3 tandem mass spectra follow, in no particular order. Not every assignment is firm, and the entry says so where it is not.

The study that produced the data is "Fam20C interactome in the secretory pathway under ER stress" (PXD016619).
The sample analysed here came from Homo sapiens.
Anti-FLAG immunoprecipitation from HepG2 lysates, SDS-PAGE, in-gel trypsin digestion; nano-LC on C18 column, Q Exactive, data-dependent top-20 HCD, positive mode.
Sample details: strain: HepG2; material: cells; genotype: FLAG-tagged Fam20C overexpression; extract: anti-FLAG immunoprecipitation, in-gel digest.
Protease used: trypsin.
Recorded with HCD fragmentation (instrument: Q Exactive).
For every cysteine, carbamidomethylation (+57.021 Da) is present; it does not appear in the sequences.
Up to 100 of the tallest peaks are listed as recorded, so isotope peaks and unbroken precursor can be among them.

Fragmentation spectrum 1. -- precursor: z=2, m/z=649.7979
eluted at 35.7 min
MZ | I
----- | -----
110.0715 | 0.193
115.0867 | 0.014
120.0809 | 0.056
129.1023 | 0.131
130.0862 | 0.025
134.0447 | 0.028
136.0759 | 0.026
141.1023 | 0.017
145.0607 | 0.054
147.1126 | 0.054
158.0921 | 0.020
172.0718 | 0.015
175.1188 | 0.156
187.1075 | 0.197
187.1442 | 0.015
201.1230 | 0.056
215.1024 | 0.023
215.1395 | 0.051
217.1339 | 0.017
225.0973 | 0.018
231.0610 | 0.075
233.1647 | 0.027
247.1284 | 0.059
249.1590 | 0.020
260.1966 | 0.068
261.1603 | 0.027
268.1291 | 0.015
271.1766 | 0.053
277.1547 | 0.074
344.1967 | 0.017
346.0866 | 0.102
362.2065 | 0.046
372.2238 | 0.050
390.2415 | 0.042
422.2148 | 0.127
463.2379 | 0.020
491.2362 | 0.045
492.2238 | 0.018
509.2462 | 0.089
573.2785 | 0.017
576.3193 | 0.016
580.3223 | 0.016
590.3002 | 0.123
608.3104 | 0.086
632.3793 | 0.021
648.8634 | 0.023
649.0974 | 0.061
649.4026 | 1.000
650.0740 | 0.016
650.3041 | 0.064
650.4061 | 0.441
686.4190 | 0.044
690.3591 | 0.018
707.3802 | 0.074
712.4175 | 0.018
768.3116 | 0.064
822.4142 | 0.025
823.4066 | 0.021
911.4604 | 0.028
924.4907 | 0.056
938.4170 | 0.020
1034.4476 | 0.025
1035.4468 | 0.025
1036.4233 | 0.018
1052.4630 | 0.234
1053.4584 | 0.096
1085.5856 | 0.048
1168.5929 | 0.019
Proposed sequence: NGLHSVVDDDLD, probability 99%
Matched peaks: 110.0715 = imm H | 134.0447 = y1+ | 172.0718 = b2+ | 247.1284 = y2+ | 268.1291 = b3-NH3+ | 346.0866 = internal DDD | 422.2148 = b4+ | 491.2362 = b5-H2O+ | 492.2238 = b5-NH3+ | 509.2462 = b5+ | 580.3223 = a6+ | 590.3002 = b6-H2O+ | 608.3104 = b6+ | 690.3591 = b7-NH3+ | 707.3802 = b7+ | 822.4142 = b8+ | 1034.4476 = b10-H2O+ | 1035.4468 = b10-H2O+ isotope | 1052.4630 = b10+ | 1053.4584 = b10+ isotope

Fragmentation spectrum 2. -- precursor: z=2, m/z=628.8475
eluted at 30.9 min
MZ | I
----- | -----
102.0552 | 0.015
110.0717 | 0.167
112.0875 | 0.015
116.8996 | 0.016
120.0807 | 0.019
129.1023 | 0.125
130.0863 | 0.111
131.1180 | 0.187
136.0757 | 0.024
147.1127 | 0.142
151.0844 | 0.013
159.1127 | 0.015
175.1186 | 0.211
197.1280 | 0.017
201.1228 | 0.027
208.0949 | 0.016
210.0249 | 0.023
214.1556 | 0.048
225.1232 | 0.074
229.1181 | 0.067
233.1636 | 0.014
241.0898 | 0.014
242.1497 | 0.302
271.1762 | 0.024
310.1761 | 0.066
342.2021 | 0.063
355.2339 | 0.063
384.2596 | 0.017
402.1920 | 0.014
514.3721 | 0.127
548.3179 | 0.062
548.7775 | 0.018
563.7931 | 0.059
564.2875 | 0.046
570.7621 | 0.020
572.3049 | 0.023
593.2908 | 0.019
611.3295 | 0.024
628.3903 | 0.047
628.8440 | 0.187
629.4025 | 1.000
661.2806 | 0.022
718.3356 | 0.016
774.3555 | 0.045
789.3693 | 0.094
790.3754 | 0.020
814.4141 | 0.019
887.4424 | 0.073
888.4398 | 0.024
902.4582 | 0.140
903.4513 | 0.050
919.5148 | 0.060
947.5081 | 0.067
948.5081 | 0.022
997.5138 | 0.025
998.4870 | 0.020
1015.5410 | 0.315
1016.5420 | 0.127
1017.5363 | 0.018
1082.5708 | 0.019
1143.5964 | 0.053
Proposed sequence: LQLLAKEEYK with a sodium ion in place of a proton (+21.982 Da); the site is not settled, probability 90%
Matched peaks: 102.0552 = imm E | 129.1023 = y1-H2O+ | 130.0863 = y1-NH3+ | 136.0757 = imm Y | 147.1127 = y1+ | 214.1556 = a2+ | 225.1232 = b2-NH3+ | 242.1497 = b2+ | 310.1761 = y2+ | 355.2339 = b3+ | 563.7931 = y9-NH3++ | 572.3049 = y9++ | 628.8440 = precursor++ | 718.3356 = y5+ | 789.3693 = y6+ | 790.3754 = y6+ isotope | 902.4582 = y7+ | 919.5148 = a8+ | 947.5081 = b8+ | 948.5081 = b8+ isotope | 1015.5410 = y8+ | 1016.5420 = y8+ isotope | 1017.5363 = y8+ 2nd isotope | 1143.5964 = y9+

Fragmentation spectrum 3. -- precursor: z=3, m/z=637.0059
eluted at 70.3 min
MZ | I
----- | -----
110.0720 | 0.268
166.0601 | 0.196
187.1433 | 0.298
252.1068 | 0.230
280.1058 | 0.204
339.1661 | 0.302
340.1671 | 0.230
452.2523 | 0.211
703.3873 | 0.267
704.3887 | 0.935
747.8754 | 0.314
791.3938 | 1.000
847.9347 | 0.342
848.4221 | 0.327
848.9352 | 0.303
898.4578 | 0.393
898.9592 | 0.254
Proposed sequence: ITISPLQELTLYNPER, carrying a sodium ion in place of a proton (+21.982 Da) at an undetermined site, probability 30% / anything else, probability 70%
Matched peaks: 187.1433 = a2+ | 747.8754 = y12++ | 791.3938 = y6+ | 847.9347 = y14++ | 898.4578 = y15++ | 898.9592 = y15++ isotope